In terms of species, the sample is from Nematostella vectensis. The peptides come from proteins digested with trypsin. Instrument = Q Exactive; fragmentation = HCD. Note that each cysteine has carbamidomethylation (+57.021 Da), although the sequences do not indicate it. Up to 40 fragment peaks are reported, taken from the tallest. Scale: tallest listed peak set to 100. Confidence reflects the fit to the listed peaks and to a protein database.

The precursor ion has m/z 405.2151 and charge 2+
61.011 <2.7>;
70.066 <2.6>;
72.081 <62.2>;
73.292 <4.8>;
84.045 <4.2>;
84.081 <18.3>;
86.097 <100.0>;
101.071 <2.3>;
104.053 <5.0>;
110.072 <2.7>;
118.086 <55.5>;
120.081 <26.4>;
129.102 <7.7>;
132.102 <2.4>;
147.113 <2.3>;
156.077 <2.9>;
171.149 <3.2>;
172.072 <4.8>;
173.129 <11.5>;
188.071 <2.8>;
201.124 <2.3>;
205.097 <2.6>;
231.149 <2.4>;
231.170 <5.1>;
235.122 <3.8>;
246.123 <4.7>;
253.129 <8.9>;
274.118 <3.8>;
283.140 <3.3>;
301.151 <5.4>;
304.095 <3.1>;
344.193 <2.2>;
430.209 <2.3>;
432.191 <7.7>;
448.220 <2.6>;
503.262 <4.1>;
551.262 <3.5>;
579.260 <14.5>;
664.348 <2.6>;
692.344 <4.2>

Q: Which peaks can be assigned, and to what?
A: y1 +V = 118.086, y2 +L = 231.170, b3 +KGD = 301.151, b4 +M = 432.191, b5 +F = 579.260, b6 +L = 692.344, b3-H2O = 283.140, a5 = 551.262, a6 = 664.348, internal GDM = 304.095, Imm-V = 72.081, Imm-K-NH3 = 84.081, Imm-L/I = 86.097, Imm-M = 104.053, Imm-F = 120.081

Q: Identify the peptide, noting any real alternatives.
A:
1. KGDMFLV	very likely

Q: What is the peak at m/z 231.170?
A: m/z 231.170 represents y2, namely the last 2 residues (LV), charge 1+.

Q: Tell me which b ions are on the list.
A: b3, b4, b5 and b6.

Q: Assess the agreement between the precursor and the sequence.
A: With a calculated m/z of 405.2149, the error comes to +0.4 ppm.

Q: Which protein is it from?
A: vesicle-fusing ATPase (NEMVEDRAFT_v1g190325, A7SJ61), residues 143 to 149.